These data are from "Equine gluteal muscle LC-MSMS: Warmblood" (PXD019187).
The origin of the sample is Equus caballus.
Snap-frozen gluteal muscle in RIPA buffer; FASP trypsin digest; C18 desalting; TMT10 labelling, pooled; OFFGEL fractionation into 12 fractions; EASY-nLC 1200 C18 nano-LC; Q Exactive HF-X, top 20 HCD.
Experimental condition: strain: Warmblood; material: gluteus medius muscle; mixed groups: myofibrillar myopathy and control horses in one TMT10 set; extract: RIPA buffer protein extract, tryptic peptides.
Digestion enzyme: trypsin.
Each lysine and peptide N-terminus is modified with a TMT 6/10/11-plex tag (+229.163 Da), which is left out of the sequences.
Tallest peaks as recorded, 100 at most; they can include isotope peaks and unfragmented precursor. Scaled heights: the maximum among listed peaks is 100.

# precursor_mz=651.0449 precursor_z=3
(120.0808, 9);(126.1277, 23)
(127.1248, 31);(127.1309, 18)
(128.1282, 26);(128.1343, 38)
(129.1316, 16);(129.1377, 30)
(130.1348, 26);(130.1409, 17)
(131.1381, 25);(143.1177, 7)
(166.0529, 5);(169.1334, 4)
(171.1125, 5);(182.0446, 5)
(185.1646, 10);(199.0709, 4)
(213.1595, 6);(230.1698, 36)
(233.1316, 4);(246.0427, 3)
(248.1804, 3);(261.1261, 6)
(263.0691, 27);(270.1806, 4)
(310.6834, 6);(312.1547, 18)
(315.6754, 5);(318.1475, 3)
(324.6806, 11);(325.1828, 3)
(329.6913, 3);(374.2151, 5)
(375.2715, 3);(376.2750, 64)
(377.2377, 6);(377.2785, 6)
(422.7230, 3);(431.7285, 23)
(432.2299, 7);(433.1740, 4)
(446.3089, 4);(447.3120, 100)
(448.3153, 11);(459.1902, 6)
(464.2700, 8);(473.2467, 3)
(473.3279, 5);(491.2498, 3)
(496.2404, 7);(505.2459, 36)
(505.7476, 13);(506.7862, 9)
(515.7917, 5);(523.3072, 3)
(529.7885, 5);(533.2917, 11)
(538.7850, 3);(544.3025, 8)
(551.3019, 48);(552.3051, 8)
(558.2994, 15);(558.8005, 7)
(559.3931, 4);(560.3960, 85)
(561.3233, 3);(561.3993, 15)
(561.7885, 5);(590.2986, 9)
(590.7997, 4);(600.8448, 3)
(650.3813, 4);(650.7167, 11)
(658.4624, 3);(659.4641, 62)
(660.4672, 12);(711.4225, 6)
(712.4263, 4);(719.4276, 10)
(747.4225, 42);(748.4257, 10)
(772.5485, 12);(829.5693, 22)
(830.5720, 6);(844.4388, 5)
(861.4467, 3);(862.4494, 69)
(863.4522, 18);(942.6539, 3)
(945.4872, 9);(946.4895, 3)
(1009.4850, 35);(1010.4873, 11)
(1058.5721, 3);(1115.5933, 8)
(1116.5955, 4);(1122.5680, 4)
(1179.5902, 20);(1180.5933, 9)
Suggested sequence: FSSPVDM[+15.9949]LGIVLAK - 0.99
Elemental formula: C84[13C]8H153N17[15N]2O24S
Mass error: -7.0 ppm
Bonds covered: 12 of 13
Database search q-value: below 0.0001
Protein: Nebulin (NEB, F6U1P4)
Residues: 3568-3581
Species: Equus caballus
Observed mass: 1950.113 Da
Assignments:
376.2750 → y(1)
447.3120 → y(2)
560.3960 → y(3)
659.4641 → y(4)
772.5485 → y(5)
829.5693 → y(6)
942.6539 → y(7)
377.2377 → b(1)
464.2700 → b(2)
551.3019 → b(3)
747.4225 → b(5)
862.4494 → b(6)
1009.4850 → b(7)
1122.5680 → b(8)
1179.5902 → b(9)
533.2917 → b(3)-H2O
844.4388 → b(6)-H2O
945.4872 → b(7)-CH4SO
1058.5721 → b(8)-CH4SO
1115.5933 → b(9)-CH4SO
523.3072 → a(3)
719.4276 → a(5)
143.1177 → internal LG-CO
171.1125 → internal LG
185.1646 → internal IV-CO
213.1595 → internal IV
233.1316 → internal M[+15.9949]L-CO
261.1261 → internal M[+15.9949]L
263.0691 → internal DM[+15.9949]
270.1806 → internal GIV
312.1547 → internal PVD
318.1475 → internal M[+15.9949]LG
433.1740 → internal DM[+15.9949]LG
459.1902 → internal PVDM[+15.9949]
120.0808 → immonium F
230.1698 → tag ion
126.1277 → tag reporter
127.1248 → tag reporter
127.1309 → tag reporter
128.1282 → tag reporter
128.1343 → tag reporter
129.1316 → tag reporter
129.1377 → tag reporter
130.1348 → tag reporter
130.1409 → tag reporter
131.1381 → tag reporter
377.2785 → y(1) 13C
448.3153 → y(2) 13C
552.3051 → b(3) 13C
561.3993 → y(3) 13C
660.4672 → y(4) 13C
748.4257 → b(5) 13C
830.5720 → y(6) 13C
863.4522 → b(6) 13C
946.4895 → b(7)-CH4SO 13C
1010.4873 → b(7) 13C
1116.5955 → b(9)-CH4SO 13C
1180.5933 → b(9) 13C